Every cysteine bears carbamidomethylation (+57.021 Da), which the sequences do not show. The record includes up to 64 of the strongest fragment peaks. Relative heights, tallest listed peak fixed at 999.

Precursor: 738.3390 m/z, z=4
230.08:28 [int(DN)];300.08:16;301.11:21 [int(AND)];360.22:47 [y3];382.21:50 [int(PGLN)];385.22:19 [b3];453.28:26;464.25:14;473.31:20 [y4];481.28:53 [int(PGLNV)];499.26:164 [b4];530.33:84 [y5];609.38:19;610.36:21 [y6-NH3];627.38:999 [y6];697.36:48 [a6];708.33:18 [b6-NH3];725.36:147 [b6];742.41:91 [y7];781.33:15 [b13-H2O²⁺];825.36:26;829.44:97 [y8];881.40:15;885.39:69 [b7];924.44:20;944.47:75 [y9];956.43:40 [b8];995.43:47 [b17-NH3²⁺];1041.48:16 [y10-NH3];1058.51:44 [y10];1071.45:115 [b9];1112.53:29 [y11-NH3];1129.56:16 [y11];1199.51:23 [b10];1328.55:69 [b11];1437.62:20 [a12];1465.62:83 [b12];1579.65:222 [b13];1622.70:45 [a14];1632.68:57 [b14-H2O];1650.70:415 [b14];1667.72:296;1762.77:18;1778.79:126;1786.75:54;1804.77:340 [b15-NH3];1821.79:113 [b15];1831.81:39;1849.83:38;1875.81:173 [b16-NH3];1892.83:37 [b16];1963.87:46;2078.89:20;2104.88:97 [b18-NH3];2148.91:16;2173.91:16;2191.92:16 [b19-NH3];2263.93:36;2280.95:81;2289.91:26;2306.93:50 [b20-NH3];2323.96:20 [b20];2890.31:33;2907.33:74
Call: LRDNPECADQEHNAK[+43.0058]ANDSDPGLNVK (probable, 90%)
PTMs: carbamylation on K15; Calculated monoisotopic mass: 2949.3271 Da; Precursor mass error: -0.1 ppm; Backbone bonds with an ion: 20 of 25; Organism: Enterobacter cloacae; Residues whose order the peaks leave open: L1-D3, P5-E6, N24-K26

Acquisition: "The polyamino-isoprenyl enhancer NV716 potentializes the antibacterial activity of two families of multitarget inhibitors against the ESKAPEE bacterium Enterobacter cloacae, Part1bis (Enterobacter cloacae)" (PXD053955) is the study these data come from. Sampled organism(s): Enterobacter cloacae. Sample details: strain: ATCC 23355; material: cell lysate; extract: streptavidin enrichment of click-labelled proteins. Digested with trypsin. The measurements were made on Q Exactive Plus. The peak lists were processed by MaxQuant, which moves fragments of known charge to their 1+ m/z.